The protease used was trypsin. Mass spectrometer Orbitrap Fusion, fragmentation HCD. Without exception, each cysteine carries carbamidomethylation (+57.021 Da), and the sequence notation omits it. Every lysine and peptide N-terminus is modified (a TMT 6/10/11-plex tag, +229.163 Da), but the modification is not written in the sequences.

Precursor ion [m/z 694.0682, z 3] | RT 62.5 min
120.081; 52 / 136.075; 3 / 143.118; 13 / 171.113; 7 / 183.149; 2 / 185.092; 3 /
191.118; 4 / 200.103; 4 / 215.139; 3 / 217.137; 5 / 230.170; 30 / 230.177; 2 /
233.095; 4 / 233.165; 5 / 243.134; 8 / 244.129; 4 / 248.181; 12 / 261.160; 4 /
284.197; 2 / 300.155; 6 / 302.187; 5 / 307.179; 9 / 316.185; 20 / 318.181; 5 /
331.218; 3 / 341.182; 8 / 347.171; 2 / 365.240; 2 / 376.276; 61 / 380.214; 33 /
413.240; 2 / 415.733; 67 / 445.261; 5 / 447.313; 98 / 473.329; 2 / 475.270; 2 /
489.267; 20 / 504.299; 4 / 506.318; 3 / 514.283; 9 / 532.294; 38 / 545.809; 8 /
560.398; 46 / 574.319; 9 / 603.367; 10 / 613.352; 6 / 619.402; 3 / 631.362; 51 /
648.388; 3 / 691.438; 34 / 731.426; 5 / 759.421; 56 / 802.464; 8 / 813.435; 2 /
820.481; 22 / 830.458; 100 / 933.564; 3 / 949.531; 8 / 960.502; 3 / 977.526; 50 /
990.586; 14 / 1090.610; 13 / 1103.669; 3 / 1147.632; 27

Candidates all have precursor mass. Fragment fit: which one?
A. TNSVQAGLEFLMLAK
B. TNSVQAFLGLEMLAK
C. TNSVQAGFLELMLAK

Option: B; peptide: TNSVQAFLGLEMLAK.

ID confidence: 0.99
Peaks accounted for: 830.458 = b6, 447.313 = y2, 376.276 = y1, 759.421 = b5, 120.081 = imm F, 631.362 = b4, 977.526 = b7, 560.398 = y3, 532.294 = b3, 691.438 = y4, 230.170 = intact tag, 1147.632 = b9, 820.481 = y5, 990.586 = y7, 143.118 = LG-28 internal, 1090.610 = b8, 603.367 = a4, 514.283 = b3-18, 949.531 = a7, 802.464 = y5-18, 243.134 = LE internal, 171.113 = LG internal, 300.155 = GLE internal, 613.352 = b4-18, 318.181 = FLG internal, 233.165 = FL-28 internal, 445.261 = b2, 731.426 = a5, 504.299 = a3, 261.160 = FL internal, 200.103 = QA internal, 933.564 = y6, 1103.669 = y8, 960.502 = b7-17, 331.218 = b1, 215.139 = LE-28 internal, 413.240 = LGLE internal, 813.435 = b6-17, 284.197 = LGL internal, 347.171 = QAF internal